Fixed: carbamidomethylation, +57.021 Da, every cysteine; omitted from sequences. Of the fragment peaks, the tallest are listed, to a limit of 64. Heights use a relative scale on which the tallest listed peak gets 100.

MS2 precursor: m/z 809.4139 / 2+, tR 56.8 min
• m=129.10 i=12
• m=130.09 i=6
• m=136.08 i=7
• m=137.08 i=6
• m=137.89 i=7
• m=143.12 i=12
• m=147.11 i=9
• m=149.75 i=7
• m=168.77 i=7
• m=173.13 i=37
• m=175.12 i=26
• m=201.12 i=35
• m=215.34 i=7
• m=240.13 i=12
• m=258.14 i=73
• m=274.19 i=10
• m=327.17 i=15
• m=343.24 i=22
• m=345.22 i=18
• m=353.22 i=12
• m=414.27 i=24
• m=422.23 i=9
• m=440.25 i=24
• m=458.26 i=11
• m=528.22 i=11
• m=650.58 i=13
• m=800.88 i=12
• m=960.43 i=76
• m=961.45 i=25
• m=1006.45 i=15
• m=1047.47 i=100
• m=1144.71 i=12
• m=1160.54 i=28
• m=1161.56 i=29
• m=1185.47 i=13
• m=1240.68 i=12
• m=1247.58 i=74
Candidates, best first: {"SLGLSLSGGEQEDAVR": "99%"}
Calculated monoisotopic mass: 1616.8006 Da
Precursor mass error: +7.8 ppm
Share of listed intensity explained: 65%
Backbone bonds with an ion: 9 of 15
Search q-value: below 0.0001
Source protein: N-acetyl-D-glucosamine kinase (Nagk, Q9QZ08)
Position in protein: 70-85
Species: Mus musculus
Peak assignments:
• m=129.10 i=12 = ?
• m=130.09 i=6 = ?
• m=136.08 i=7 = ?
• m=137.08 i=6 = ?
• m=137.89 i=7 = ?
• m=143.12 i=12 = ?
• m=147.11 i=9 = ?
• m=149.75 i=7 = ?
• m=168.77 i=7 = ?
• m=173.13 i=37 = a2
• m=175.12 i=26 = y1
• m=201.12 i=35 = b2
• m=215.34 i=7 = ?
• m=240.13 i=12 = b3-H2O
• m=258.14 i=73 = b3
• m=274.19 i=10 = y2
• m=327.17 i=15 = ?
• m=343.24 i=22 = ?
• m=345.22 i=18 = y3
• m=353.22 i=12 = b4-H2O
• m=414.27 i=24 = ?
• m=422.23 i=9 = ?
• m=440.25 i=24 = b5-H2O
• m=458.26 i=11 = b5
• m=528.22 i=11 = ?
• m=650.58 i=13 = ?
• m=800.88 i=12 = ?
• m=960.43 i=76 = y9
• m=961.45 i=25 = ?
• m=1006.45 i=15 = ?
• m=1047.47 i=100 = y10
• m=1144.71 i=12 = ?
• m=1160.54 i=28 = y11
• m=1161.56 i=29 = ?
• m=1185.47 i=13 = ?
• m=1240.68 i=12 = ?
• m=1247.58 i=74 = y12

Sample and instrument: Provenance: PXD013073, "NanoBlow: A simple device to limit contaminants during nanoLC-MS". The sample was obtained from Mus musculus. Sample details: material: brain tryptic digest; dose: 100 ng peptide injected. Cleavage enzyme: trypsin. Fragmentation was carried out by HCD, with Q Exactive as the instrument.